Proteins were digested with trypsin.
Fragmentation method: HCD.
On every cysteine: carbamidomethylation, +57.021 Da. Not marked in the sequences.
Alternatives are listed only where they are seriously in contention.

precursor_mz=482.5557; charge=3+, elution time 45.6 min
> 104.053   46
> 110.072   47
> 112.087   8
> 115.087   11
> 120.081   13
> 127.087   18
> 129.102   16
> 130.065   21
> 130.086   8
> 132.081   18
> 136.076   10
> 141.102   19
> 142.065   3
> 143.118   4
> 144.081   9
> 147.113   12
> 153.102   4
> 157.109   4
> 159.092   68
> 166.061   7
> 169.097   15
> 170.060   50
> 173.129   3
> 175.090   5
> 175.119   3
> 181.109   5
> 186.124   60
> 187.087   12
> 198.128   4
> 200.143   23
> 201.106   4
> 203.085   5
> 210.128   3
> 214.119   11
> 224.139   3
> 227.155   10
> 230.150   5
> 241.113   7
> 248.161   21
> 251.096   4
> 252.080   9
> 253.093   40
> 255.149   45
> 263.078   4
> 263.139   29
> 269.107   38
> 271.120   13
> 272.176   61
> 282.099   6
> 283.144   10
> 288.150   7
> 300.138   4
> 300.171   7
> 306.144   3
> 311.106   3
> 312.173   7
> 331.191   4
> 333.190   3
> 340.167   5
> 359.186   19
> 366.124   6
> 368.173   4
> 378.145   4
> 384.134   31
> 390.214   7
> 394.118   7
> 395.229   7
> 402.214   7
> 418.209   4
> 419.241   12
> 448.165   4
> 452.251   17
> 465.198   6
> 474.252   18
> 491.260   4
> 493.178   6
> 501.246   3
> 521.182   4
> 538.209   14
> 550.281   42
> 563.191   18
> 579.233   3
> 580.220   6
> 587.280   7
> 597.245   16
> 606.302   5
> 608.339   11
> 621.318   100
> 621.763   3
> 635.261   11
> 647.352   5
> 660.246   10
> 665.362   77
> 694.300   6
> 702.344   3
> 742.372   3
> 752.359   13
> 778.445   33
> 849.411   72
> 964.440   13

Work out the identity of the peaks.
263.139 [y2] | 419.241 [y3] | 550.281 [y4] | 621.318 [y5] | 752.359 [y6] | 849.411 [y7] | 964.440 [y8] | 214.119 [b2] | 597.245 [b5] | 694.300 [b6] | 402.214 [y3-NH3] | 368.173 [y6-NH3 2+] | 579.233 [b5-H2O] | 580.220 [b5-NH3] | 186.124 [a2] | 300.138 [internal-PMA] | 359.186 [internal-AMR] | 384.134 [internal-MHD] | 587.280 [internal-PMAMR] | 104.053 [imm(M)] | 110.072 [imm(H)] | 112.087 [imm(R-NH3)] | 120.081 [imm(F)]

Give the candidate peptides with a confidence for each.
NVMHDPMAMRPF
Assignment confidence: 0.99
Close rivals: none

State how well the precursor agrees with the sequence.
The error is +2.7 ppm relative to the theoretical m/z of 482.5544.

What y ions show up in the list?
y2, y3, y4, y5, y6, y7 and y8.